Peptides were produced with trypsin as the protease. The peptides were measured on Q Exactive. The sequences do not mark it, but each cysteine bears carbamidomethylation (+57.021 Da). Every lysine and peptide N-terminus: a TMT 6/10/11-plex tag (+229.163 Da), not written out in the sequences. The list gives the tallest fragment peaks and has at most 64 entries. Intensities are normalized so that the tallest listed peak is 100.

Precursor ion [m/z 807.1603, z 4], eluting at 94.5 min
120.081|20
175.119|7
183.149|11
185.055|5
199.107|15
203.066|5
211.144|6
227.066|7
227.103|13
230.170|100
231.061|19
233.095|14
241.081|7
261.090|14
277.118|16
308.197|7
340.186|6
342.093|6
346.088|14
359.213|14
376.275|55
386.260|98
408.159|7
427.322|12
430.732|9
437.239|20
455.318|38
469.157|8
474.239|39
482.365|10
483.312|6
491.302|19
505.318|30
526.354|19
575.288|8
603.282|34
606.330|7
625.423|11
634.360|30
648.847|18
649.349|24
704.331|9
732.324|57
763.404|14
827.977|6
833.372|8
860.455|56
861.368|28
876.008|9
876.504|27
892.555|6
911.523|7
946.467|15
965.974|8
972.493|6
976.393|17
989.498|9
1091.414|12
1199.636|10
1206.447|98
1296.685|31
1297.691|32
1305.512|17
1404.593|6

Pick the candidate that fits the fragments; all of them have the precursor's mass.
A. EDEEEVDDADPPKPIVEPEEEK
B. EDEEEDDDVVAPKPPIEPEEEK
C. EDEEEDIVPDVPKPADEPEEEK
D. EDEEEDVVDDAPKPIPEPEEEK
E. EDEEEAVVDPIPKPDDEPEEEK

Selected: B, EDEEEDDDVVAPKPPIEPEEEK. The number of matched b and y ions is 12 for A, 22 for B, 13 for C, 19 for D and 12 for E.

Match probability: 0.99
Marked peaks:
230.170,intact tag
1206.447,b(8)
732.324,b(4)
860.455,y(5)
376.275,y(1)
474.239,b(2)
455.318,int PK
603.282,b(3)
1297.691,y(9) isotope
1296.685,y(9)
634.360,y(3)
505.318,y(2)
861.368,b(5)
649.349,y(9)^2+ isotope
437.239,int PPIE
231.061,int DD
526.354,int APK
648.847,y(9)^2+
1305.512,b(9)
976.393,b(6)
199.107,int EP-28
346.088,int DDD
359.213,b(1)
763.404,y(4)
227.103,int EP
427.322,int PK-28
1091.414,b(7)
183.149,int PI-28
625.423,int VAPK
1199.636,y(8)
704.331,a(4)
430.732,y(5)^2+
989.498,y(6)
876.008,y(11)^2+
833.372,a(5)
575.288,a(3)
911.523,y(12)^2+
308.197,int PPI
340.186,int PIE
211.144,int PI
1404.593,b(10)
203.066,int DD-28